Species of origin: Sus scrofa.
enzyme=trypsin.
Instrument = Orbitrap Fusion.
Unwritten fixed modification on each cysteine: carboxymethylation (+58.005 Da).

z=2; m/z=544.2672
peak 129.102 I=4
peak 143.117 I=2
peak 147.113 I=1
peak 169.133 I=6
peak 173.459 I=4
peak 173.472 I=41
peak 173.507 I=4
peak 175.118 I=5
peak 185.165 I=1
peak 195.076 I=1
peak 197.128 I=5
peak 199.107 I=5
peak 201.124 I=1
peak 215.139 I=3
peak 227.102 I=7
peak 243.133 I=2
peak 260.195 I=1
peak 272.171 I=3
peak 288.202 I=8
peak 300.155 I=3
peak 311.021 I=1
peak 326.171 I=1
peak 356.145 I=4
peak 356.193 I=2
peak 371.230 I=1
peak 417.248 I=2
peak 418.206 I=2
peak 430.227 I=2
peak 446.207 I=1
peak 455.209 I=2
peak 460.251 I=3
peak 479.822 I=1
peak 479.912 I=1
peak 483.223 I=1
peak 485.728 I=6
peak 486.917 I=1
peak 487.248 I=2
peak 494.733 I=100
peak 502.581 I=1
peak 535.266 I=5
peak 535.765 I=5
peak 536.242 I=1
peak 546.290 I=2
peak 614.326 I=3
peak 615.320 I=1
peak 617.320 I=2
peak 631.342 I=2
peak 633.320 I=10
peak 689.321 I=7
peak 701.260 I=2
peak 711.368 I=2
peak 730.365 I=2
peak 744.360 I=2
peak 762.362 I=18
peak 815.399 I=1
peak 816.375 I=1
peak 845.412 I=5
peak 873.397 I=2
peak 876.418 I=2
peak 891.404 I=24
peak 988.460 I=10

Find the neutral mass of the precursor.
1086.520 Da, calculated as (m/z − 1.00728) × 2.

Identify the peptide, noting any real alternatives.
VPEESEELR
How sure: very strong, 99%

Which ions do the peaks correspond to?
y_1	175.118
y_2	288.202
y_3	417.248
y_4	546.290
y_5	633.320
y_6	762.362
y_7	891.404
y_7²⁺	446.207
y_8	988.460
y_8²⁺	494.733
b_2	197.128
b_3	326.171
b_4	455.209
y_6-H2O	744.360
y_7-H2O	873.397
y_8-H2O²⁺	485.728
a_2	169.133
prec-H2O²⁺	535.266
int. PE-CO	199.107
int. EL-CO	215.139
int. PE	227.102
int. EL	243.133
int. PEE	356.145
int. PEESEE	701.260
prec-H2O²⁺ M+1	535.765

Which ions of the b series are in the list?
b2, b3 and b4.

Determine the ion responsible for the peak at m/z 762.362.
m/z 762.362 is due to y_6, that is, the last 6 residues (ESEELR), charge 1+.